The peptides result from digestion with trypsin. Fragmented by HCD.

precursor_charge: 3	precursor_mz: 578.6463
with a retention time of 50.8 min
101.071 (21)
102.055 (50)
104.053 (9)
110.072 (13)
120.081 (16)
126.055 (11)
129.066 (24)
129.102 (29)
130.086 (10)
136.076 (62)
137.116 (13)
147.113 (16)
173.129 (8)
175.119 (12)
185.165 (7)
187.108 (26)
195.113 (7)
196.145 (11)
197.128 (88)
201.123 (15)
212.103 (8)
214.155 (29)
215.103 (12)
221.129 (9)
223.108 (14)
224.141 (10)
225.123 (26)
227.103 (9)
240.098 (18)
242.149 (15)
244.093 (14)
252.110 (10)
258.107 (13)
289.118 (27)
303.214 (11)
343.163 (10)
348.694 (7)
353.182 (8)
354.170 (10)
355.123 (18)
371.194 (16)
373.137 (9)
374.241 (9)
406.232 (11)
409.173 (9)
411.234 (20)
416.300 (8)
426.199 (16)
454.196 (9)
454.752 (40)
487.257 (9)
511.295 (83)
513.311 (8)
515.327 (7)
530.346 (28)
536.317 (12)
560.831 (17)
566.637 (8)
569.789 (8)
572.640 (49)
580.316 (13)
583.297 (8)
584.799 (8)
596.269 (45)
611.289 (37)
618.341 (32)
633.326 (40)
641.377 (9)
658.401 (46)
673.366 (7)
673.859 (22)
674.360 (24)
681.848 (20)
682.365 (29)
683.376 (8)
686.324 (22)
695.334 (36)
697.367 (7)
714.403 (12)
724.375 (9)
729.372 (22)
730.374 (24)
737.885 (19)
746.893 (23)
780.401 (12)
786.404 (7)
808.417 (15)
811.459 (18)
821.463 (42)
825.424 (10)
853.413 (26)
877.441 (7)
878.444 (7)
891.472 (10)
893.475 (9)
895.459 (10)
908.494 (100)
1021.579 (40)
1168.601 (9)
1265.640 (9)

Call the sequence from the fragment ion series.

Precursor m/z = 578.6463, charge = 3+, neutral mass = 1732.917 Da.

Reading from the C-terminal end, the y series starts at water plus a proton (19.018):
y1 147.113: +128.095 = K
y2 303.214: +156.101 = R
y3 416.300: +113.086 = L/I
y4 530.346: +114.046 = N
y5 658.401: +128.055 = Q
y6 821.463: +163.062 = Y
y7 908.494: +87.031 = S
y8 1021.579: +113.085 = L/I
Step from the last y ion to MH+: 712.35 = an unread stretch

b series, reading in from the N-terminus, initial value a proton (1.007):
b2 242.149: +241.142 = tentatively L/I + Q, order unknown
b3 371.194: +129.045 = E

From b 371.194, y 1021.579 and the neutral mass: 342.16 = an unread stretch

Together the steps give [241.142]E[342.16]LSYQNLRK, with each open stretch written as its mass. Mass does not tell L from I, so L stands for either.

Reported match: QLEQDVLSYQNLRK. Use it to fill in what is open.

241.142 = QL (calculated 241.143)
342.16 = QDV (calculated 342.154)
Its calculated mass is 1732.911 Da, and the precursor gives 1732.917.

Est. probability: 99%
Ions assigned: 101.071 -> a1, 102.055 -> immonium E, 129.102 -> y1-18, 130.086 -> y1-17, 136.076 -> immonium Y, 147.113 -> y1, 173.129 -> int LS-28, 187.108 -> int DV-28, 201.123 -> int LS, 214.155 -> a2, 215.103 -> int DV, 224.141 -> b2-18, 225.123 -> b2-17, 240.098 -> int EQ-18, 242.149 -> b2, 244.093 -> int QD, 258.107 -> int EQ, 303.214 -> y2, 343.163 -> int QDV, 353.182 -> b3-18, 354.170 -> b3-17, 355.123 -> int EQD-18, 371.194 -> b3, 373.137 -> int EQD, 411.234 -> y6^2, 416.300 -> y3, 454.752 -> y7^2, 511.295 -> y8^2, 513.311 -> y4-17, 530.346 -> y4, 560.831 -> y9^2, 572.640 -> p-18^3, 596.269 -> b5-18, 618.341 -> y10^2, 641.377 -> y5-17, 658.401 -> y5, 673.366 -> y11-18^2, 673.859 -> y11-17^2, 674.360 -> y11-17^2 13C, 682.365 -> y11^2, 695.334 -> b6-18, 737.885 -> y12-18^2, 746.893 -> y12^2, 808.417 -> b7-18, 821.463 -> y6, 891.472 -> y7-17, 895.459 -> b8-18, 908.494 -> y7, 1021.579 -> y8